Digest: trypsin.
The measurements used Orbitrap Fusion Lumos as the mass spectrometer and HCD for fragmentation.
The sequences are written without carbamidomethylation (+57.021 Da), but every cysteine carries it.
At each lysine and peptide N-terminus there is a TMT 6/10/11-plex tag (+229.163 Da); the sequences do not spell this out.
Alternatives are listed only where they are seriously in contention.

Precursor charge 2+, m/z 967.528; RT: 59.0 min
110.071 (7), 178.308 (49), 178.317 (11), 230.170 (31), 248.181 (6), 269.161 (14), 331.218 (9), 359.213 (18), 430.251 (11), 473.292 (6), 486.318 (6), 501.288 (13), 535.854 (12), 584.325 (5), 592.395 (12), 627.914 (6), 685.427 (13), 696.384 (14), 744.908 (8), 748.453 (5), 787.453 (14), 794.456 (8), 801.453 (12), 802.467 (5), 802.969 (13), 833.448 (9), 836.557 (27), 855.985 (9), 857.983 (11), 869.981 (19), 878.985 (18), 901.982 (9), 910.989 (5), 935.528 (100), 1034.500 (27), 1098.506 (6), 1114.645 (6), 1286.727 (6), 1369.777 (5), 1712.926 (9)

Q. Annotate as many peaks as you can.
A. 110.071 imm H, 230.170 intact tag, 269.161 y2, 331.218 a1, 359.213 b1, 430.251 b2, 473.292 a3, 501.288 b3, 584.325 b4-CH4SO, 833.448 b11²⁺, 836.557 y5, 901.982 b12²⁺, 935.528 parent-CH4SO²⁺, 1034.500 b8-CH4SO, 1098.506 b8, 1114.645 y7, 1286.727 y9, 1369.777 y10-CH4SO

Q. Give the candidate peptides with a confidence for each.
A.
1. EAAM(ox)ATYDKPIHI - high

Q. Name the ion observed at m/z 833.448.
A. The ion at m/z 833.448 is b11²⁺, corresponding to the first 11 residues (EAAMATYDKPI), charge 2+.

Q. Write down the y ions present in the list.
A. y2, y5, y7 and y9.

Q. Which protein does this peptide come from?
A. Dihydrolipoyl dehydrogenase 1, mitochondrial (LPD1, Q9M5K3), residues 495 to 507; it is shared, with other genes numbering 2.

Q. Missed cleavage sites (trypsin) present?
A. No site was missed.